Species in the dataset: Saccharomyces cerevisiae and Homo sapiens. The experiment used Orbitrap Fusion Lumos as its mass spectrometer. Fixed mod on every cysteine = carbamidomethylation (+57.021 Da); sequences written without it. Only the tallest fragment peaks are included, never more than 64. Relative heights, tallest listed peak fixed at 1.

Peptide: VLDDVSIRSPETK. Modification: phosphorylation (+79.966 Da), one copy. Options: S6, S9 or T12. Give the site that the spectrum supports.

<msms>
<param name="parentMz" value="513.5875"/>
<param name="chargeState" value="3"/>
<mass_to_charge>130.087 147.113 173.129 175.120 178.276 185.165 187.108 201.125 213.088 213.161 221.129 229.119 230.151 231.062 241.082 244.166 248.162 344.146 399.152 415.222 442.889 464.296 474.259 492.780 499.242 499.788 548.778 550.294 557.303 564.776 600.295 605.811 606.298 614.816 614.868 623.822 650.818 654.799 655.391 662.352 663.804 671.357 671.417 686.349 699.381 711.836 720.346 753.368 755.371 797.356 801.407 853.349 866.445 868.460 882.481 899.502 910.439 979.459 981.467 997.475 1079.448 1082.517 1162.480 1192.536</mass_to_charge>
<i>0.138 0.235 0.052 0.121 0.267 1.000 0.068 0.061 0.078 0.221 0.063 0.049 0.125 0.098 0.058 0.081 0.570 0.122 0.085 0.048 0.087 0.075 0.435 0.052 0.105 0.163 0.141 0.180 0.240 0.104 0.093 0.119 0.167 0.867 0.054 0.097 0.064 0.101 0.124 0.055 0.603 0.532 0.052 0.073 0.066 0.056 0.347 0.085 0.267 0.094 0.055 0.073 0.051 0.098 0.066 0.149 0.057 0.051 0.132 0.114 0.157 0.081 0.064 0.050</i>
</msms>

Modification at S9 explains y6 at 797.356 and y7 at 910.439; modification at S6 does not. y2 at 248.162 and y4 at 474.259 can be explained by S9 but not by T12. VLDDVSIRS[+79.9663]PETK, modified at S9.

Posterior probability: 98%
Assigned peaks:
130.087,y1-NH3
147.113,y1
173.129,internal-SI-CO
185.165,a2
187.108,internal-VS
201.125,internal-SI
213.161,b2
229.119,y4-NH3^2+
230.151,y2-H2O
231.062,internal-DD
248.162,y2
344.146,internal-LDD
415.222,internal-DVSI
474.259,y4
499.242,y8^2+
499.788,y9-H3PO4^2+
548.778,y9^2+
557.303,y10-H3PO4^2+
614.816,y11-H3PO4^2+
654.799,y11-H2O^2+
663.804,y11^2+
671.357,y12-H3PO4^2+
699.381,y6-H3PO4
711.836,y12-NH3^2+
720.346,y12^2+
797.356,y6
899.502,y8-H3PO4
910.439,y7
979.459,y8-H2O
997.475,y8